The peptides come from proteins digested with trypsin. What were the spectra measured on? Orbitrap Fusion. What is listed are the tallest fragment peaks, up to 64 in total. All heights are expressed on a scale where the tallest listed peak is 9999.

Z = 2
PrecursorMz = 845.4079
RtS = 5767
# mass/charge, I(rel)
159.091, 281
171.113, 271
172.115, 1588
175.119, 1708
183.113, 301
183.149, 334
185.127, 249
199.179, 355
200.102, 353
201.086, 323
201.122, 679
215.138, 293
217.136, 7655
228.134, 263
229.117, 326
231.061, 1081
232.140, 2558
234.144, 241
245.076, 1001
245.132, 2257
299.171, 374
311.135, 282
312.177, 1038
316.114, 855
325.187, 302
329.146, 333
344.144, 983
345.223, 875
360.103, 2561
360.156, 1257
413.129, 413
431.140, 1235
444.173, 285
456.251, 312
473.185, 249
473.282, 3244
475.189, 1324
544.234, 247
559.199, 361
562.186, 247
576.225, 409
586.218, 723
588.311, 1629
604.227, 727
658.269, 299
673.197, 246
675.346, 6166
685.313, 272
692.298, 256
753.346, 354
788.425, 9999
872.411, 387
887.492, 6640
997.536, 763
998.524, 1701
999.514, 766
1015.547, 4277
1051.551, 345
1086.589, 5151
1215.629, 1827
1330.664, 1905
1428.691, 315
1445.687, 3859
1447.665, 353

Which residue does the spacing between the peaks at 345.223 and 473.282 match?
The interval measures 128.059 and matches glutamine (Q), residue mass 128.059.

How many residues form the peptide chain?
It has 15 residues.

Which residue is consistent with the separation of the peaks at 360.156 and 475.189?
The match is aspartate (D): gap 115.033, residue mass 115.027.

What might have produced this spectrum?
* MLDDEAQVLSDQIGR (99%)

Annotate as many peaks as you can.
171.113: internal IG
175.119: y1
183.113: internal LS-H2O
200.102: internal AQ
201.086: internal EA
201.122: internal LS
217.136: a2
228.134: internal QV
229.117: internal LD
231.061: internal DD
232.140: y2
245.076: internal DE
245.132: b2
299.171: internal AQV
311.135: internal EAQ-H2O
316.114: internal DEA
329.146: internal EAQ
344.144: internal LDD
345.223: y3
360.103: internal DDE
360.156: b3
431.140: internal DDEA
444.173: internal DEAQ
456.251: y4-NH3
473.185: internal LDDE
473.282: y4
475.189: b4
586.218: b5-H2O
588.311: y5
604.227: b5
675.346: y6
788.425: y7
887.492: y8
997.536: y9-H2O
998.524: y9-NH3
1015.547: y9
1086.589: y10
1215.629: y11
1330.664: y12
1445.687: y13

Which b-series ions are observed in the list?
b2, b3, b4 and b5.